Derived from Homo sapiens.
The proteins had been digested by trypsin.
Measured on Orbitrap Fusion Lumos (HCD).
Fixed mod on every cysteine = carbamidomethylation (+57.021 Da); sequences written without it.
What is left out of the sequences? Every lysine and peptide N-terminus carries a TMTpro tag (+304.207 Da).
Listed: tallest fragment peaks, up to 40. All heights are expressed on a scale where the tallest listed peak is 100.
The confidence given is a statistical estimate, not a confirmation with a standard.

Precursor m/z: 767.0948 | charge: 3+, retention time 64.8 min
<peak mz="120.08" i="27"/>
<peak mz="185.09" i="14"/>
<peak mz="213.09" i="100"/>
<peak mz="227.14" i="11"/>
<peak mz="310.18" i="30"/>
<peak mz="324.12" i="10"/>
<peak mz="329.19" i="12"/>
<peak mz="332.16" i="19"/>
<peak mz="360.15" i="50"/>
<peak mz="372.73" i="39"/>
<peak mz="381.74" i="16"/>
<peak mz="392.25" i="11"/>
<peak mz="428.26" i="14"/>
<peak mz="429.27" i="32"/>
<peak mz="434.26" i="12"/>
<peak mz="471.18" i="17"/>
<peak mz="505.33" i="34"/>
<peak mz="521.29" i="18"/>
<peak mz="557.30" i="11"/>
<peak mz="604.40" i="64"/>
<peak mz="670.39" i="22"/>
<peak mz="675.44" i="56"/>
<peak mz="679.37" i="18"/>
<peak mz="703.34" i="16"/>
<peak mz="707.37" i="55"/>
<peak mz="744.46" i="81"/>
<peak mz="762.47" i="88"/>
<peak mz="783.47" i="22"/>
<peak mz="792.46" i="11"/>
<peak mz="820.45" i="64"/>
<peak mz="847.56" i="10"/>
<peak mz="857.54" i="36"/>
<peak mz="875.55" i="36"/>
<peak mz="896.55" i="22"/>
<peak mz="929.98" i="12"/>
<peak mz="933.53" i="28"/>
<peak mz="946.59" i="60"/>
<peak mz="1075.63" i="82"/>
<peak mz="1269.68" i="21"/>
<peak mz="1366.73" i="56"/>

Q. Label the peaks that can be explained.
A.
- 329.19: y3+
- 428.26: y4+
- 434.26: b1+
- 471.18: PGSND internal
- 521.29: b2+
- 557.30: y5+
- 670.39: y6+
- 679.37: a3+
- 707.37: b3+
- 783.47: y7+
- 792.46: a4+
- 820.45: b4+
- 896.55: y8+
- 933.53: b5+
- 1269.68: y12+
- 1366.73: y13+

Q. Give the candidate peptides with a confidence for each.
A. ESWLLPGSNDLLLEVGPR
Certainty: high

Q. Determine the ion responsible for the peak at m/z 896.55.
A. The annotation at m/z 896.55 is y8+, which stands for the last 8 residues (LLLEVGPR), charge 1+.

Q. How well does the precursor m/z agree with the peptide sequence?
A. The computed m/z is 767.0921; the error is therefore +3.5 ppm.

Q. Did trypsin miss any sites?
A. No missed sites.